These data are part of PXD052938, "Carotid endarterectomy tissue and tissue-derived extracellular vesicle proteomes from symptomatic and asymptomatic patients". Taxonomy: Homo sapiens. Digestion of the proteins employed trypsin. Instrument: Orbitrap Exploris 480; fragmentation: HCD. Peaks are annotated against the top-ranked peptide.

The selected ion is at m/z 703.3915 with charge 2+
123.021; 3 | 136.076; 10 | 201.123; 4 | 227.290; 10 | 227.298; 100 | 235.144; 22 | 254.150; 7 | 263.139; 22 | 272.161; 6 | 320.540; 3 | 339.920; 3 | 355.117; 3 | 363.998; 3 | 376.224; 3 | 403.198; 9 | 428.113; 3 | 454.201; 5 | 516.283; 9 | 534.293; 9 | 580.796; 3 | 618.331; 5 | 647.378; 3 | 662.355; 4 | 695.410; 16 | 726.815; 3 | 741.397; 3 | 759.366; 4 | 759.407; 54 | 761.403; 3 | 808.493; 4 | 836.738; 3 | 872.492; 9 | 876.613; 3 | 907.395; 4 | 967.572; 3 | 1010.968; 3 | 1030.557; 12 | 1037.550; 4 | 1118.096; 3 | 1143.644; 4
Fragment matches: 662.355 [y6]; 759.407 [y7 +P]; 872.492 [y8 +I]; 1030.557 [y10 +SA]; 1143.644 [y11 +I]; 263.139 [b2 +YV]; 376.224 [b3 +I]; 534.293 [b5 +SA]; 647.378 [b6 +I]; 695.410 [y7-CH4SO]; 741.397 [y7-H2O]; 808.493 [y8-CH4SO]; 516.283 [b5-H2O]; 235.144 [a2]; 201.123 [internal-IS]; 254.150 [internal-ISA-H2O]; 272.161 [internal-ISA]; 136.076 [imm. Y]
Top candidate: YVISAIPPTLGM[Oxidation]K
Conf.: good
Modified residues: oxidation on M12
Molecular formula: C65H108N14O18S
Theoretical neutral mass: 1404.7687 Da
Precursor mass error: -0.2 ppm
Bond coverage: 5 of 12
Precursor neutral mass: 1404.768 Da